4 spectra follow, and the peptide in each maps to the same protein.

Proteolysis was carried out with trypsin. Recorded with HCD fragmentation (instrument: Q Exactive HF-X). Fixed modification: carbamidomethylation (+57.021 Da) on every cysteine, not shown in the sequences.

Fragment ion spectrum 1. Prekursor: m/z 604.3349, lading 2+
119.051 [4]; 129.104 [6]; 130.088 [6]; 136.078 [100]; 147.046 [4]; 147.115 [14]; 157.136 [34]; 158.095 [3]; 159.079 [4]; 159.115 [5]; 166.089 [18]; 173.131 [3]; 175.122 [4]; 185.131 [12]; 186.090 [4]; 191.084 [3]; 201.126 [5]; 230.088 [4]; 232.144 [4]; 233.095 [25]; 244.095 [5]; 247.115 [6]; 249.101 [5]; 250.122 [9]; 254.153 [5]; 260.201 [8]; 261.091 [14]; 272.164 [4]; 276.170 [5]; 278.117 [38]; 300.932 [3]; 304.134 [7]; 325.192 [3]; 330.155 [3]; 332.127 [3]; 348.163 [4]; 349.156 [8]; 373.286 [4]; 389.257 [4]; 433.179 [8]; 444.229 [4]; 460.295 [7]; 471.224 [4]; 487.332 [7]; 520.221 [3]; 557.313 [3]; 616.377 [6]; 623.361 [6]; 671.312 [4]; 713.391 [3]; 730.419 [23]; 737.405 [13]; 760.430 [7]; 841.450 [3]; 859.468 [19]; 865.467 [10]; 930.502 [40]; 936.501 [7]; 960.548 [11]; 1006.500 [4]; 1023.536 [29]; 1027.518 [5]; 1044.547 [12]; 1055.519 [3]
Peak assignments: y1 at 175.122, y2 at 276.170, y3 at 389.257, y4 at 460.295, y5 at 623.361, y6 at 737.405, y7 at 865.467, y8 at 936.501, y9 at 1023.536, b2 at 185.131, b3 at 272.164, y1-NH3 at 158.095, b3-H2O at 254.153, b4-H2O at 325.192, a2 at 157.136, internal-NYA at 349.156, immonium Y at 136.078
Best candidate: AISAQNYAITR (99%)
Looks chimeric with: VM(ox)TVGDTQLVK/2 at m/z 603.83, with y1 at 147.115, b2 at 247.115, b3 at 348.163, y4 at 487.332, y7 at 760.430, y9 at 960.548

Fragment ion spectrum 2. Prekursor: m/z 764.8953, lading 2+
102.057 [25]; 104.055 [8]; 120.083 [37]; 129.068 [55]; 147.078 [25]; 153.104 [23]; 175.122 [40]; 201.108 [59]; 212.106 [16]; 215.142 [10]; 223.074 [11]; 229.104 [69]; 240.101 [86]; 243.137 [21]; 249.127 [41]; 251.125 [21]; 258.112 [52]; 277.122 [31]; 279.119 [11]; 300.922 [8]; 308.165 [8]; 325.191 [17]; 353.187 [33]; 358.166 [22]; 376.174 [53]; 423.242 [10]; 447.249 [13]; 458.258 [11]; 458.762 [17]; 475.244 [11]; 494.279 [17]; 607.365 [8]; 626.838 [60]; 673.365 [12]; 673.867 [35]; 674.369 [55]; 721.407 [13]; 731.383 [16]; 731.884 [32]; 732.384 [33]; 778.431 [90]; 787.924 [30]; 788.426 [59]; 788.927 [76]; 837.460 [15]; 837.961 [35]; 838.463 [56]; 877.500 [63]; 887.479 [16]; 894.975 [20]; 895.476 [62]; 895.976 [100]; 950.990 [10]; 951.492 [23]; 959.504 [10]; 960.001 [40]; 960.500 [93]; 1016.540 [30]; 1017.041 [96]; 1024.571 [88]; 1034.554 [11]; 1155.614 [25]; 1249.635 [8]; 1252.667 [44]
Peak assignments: y1 at 175.122, y3 at 423.242, y4 at 494.279, y5 at 607.365, y6 at 721.407, y7 at 778.431, y8 at 877.500, y9 at 1024.571, y10 at 1155.614, y11 at 1252.667, y11^2 at 626.838, b2 at 277.122, a2 at 249.127, internal-PMF at 376.174, internal-PMFV at 475.244, immonium E at 102.057, immonium M at 104.055, immonium F at 120.083
Best candidate: FEPMFVGNLATFR (99%)

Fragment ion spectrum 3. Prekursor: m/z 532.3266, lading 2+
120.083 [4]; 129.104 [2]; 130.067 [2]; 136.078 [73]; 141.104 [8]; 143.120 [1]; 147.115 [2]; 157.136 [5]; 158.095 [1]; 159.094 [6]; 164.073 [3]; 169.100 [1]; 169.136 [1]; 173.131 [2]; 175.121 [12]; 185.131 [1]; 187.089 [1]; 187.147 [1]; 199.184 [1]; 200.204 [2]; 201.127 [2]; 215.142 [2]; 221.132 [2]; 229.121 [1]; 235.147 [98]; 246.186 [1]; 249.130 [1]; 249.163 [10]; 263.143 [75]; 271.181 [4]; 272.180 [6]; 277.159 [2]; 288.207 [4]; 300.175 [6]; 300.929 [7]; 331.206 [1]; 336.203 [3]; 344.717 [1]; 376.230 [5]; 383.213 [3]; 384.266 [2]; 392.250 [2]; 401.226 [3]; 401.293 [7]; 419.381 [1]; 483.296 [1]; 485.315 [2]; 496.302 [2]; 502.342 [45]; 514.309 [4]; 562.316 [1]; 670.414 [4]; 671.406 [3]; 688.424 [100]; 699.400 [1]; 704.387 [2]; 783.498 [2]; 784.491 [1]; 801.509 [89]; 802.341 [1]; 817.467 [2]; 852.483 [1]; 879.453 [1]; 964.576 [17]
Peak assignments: y1 at 175.121, y2 at 288.207, y3 at 401.293, y4 at 502.342, y5 at 688.424, y5^2 at 344.717, y6 at 801.509, y7 at 964.576, b2 at 263.143, b3 at 376.230, b4 at 562.316, y1-NH3 at 158.095, y2-NH3 at 271.181, y3-NH3 at 384.266, y4-NH3 at 485.315, y5-H2O at 670.414, y5-NH3^2 at 336.203, y6-H2O at 783.498, y6-H2O^2 at 392.250, a2 at 235.147, internal-TI-CO at 187.147, internal-TI at 215.142, internal-YI-CO at 249.163, internal-IW-CO at 272.180, internal-YI at 277.159, internal-IW at 300.175, internal-IWT-H2O at 383.213, internal-IWT at 401.226, internal-IWTI at 514.309, immonium Y at 136.078, immonium W at 159.094
Best candidate: VYIWTIIR (99%)

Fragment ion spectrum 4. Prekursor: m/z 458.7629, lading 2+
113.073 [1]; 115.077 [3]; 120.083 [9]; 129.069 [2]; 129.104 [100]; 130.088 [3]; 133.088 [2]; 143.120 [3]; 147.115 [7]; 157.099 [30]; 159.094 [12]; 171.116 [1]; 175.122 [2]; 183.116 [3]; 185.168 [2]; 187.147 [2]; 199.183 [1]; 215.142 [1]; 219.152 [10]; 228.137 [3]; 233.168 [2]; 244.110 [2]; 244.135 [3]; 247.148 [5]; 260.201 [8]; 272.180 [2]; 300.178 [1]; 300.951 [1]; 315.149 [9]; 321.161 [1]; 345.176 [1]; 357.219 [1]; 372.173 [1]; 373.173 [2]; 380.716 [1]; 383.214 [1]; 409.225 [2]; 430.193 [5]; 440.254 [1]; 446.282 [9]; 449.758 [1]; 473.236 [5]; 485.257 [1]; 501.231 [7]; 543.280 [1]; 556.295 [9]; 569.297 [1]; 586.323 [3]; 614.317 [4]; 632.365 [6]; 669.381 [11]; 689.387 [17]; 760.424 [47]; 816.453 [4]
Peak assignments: y1 at 147.115, y2 at 260.201, y3 at 446.282, y4 at 632.365, y5 at 689.387, y6 at 760.424, y6^2 at 380.716, b2 at 157.099, b3 at 228.137, y1-NH3 at 130.088, a2 at 129.104, precursor-H2O^2 at 449.758, internal-AG at 129.069, internal-VA-CO at 143.120, internal-VA at 171.116, internal-GW at 244.110, internal-AGW at 315.149, internal-WW-CO at 345.176, internal-WW at 373.173, internal-GWW at 430.193, internal-AGWW at 501.231, internal-GWWL at 543.280, immonium W at 159.094
Best candidate: GVAGWWLK (99%)

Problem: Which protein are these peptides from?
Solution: DUF2479 domain-containing protein (CNY62_01455, A0A1D2L706, Brochothrix thermosphacta).

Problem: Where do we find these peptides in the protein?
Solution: FEPMFVGNLATFR (217-229), VYIWTIIR (294-301), AISAQNYAITR (496-506), GVAGWWLK (643-650).

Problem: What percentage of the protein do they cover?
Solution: Residues covered: 40; residues in the protein: 797; coverage: 5%.